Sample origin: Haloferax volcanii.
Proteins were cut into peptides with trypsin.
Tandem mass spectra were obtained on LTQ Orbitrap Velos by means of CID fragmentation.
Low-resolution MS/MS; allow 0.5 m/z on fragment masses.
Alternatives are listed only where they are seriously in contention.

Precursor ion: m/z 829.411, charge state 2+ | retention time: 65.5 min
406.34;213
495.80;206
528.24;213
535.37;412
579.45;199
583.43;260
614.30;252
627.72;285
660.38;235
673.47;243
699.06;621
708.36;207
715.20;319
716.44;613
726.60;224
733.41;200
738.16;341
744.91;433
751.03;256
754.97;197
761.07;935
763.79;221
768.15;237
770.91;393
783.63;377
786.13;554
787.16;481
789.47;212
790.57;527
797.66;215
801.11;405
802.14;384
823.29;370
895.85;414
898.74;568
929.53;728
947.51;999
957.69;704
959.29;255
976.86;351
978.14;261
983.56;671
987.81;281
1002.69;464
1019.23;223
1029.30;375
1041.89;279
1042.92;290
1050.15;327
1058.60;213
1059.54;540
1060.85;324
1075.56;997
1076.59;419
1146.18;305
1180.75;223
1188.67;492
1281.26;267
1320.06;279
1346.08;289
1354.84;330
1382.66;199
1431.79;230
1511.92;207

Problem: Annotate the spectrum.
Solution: y3+ 406.34 | y4+ 535.37 | y8+ 947.51 | y9+ 1075.56 | y10+ 1188.67 | y12+ 1431.79 | y12++ 716.44 | b5+ 583.43 | b13+ 1511.92 | y9-NH3+ 1058.60 | y9+ isotope 1076.59

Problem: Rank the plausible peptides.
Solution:
1. LINELQEGPEEMQK (99%)

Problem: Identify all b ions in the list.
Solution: b5 and b13.

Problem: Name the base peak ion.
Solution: m/z 947.51 is labelled y8+, which refers to the last 8 residues (EGPEEMQK), charge 1+.

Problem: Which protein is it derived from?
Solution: Elongation factor 2 (fusA, A0A558GC71), residues 153 to 166.